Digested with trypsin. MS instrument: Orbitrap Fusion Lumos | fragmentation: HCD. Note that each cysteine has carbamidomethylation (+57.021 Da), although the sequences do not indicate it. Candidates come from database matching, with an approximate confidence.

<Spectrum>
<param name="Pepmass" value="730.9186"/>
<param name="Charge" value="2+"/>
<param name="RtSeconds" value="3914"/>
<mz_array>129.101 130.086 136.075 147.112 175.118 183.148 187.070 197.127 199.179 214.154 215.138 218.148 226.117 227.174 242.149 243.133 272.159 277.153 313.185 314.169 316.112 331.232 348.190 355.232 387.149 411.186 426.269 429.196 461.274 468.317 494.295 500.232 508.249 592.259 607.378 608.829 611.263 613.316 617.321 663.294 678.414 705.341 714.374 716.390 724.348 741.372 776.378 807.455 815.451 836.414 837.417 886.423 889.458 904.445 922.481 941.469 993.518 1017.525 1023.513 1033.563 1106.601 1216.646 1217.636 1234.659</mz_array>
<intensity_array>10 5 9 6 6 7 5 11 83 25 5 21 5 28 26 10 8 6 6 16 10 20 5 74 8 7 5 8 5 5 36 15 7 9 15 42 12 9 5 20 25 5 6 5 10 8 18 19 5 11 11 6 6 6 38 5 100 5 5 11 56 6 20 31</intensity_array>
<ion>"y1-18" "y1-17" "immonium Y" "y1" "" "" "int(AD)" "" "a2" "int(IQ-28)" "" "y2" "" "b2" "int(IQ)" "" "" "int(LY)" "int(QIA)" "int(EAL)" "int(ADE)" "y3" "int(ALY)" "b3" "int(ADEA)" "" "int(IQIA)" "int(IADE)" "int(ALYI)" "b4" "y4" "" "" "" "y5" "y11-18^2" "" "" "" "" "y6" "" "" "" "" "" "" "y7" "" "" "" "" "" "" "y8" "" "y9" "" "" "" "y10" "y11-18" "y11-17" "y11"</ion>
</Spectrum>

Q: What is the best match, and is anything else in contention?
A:
1. LIQIADEALYIAK (prob. 0.99)

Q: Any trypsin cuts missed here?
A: There are none.

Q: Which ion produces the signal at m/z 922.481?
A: m/z 922.481 is labelled y8, which refers to the last 8 residues (DEALYIAK), charge 1+.

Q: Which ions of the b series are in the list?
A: b2, b3 and b4.